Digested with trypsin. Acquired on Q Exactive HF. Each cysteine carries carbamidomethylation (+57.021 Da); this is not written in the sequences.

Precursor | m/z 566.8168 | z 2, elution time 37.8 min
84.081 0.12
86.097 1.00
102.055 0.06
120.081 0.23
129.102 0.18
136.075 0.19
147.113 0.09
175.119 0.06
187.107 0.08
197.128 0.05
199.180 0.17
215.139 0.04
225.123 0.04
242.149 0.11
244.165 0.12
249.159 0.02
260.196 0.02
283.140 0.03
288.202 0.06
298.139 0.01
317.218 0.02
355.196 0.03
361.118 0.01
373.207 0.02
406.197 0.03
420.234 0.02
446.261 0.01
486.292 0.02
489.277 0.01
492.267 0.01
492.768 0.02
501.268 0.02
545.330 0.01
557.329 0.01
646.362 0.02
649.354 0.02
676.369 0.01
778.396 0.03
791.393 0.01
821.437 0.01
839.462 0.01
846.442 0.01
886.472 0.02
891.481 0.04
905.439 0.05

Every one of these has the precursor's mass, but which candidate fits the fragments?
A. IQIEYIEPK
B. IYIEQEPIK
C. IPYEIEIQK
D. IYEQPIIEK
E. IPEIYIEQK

A
Counting the matched b and y ions gives 8 for A, 3 for B, 1 for C, 2 for D and 1 for E.

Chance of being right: 0.99
Fragment annotation:
84.081 immonium K-NH3
86.097 immonium L/I
102.055 immonium E
129.102 y1-H2O
136.075 immonium Y
147.113 y1
225.123 b2-NH3
242.149 b2
244.165 y2
355.196 y3-H2O
373.207 y3
406.197 int(IEY)
486.292 y4
501.268 y8-H2O++
649.354 y5
778.396 y6
891.481 y7